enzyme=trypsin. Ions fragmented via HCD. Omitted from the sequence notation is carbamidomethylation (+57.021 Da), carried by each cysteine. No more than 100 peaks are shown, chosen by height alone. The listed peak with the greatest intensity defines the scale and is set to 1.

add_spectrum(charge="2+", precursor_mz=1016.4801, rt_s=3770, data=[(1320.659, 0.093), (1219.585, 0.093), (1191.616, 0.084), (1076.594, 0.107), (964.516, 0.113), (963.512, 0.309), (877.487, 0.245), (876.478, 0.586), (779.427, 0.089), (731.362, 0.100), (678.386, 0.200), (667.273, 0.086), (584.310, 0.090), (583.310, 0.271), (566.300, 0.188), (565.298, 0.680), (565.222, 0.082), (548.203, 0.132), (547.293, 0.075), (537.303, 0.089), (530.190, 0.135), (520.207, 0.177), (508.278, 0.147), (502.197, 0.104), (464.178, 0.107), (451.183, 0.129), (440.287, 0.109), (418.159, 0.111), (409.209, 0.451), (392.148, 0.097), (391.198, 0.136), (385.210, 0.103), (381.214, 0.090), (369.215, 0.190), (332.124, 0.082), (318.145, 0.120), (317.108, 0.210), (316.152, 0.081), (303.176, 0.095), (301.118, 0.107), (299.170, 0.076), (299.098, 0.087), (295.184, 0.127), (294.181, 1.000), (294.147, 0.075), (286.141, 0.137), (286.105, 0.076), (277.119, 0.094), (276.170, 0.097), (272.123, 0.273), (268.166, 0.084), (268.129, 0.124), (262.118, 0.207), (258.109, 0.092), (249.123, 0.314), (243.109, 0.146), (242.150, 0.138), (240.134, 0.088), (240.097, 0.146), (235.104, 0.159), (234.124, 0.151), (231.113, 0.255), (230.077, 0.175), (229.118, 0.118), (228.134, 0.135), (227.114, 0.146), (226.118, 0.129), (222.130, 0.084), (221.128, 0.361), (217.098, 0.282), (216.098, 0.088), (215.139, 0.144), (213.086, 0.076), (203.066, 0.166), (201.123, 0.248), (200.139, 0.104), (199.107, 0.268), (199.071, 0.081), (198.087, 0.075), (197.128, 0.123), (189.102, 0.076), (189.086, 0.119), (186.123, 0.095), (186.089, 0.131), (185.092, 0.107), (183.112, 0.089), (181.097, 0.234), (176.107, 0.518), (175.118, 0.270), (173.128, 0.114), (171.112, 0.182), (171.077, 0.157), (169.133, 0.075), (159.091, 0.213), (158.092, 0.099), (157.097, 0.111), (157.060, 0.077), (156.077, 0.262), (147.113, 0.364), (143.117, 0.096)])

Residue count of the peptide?
18 amino acid residues.

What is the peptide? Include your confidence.
FTSDNFEDLSPTIGVDFK [confident, 99%]

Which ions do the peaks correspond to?
y1 (147.11), a2 (221.13), a2 13C (222.13), b2-H2O (231.11), b2 (249.12), internal SPT-H2O (268.13), internal GVD (272.12), y2-H2O (276.17), internal SPT (286.14), y2 (294.18), y2 13C (295.18), internal SDN-H2O (299.10), internal DLS (316.15), internal SDN (317.11), b3-H2O (318.15), internal PTIG (369.22), internal IGVD (385.21), y3-H2O (391.20), y3 (409.21), internal TSDN (418.16), b4 (451.18), internal SDNF (464.18), y4 (508.28), y5-H2O (547.29), b5-NH3 (548.20), b5 (565.22), y5 (565.30), y5 13C (566.30), internal PTIGVD (583.31), internal PTIGVD 13C (584.31), y6 (678.39), y7 (779.43), y8 (876.48), y8 13C (877.49), y9 (963.51), y9 13C (964.52), y10 (1076.59), y11 (1191.62), y12 (1320.66)

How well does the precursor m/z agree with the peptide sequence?
With a calculated m/z of 1016.4809, the error comes to -0.8 ppm.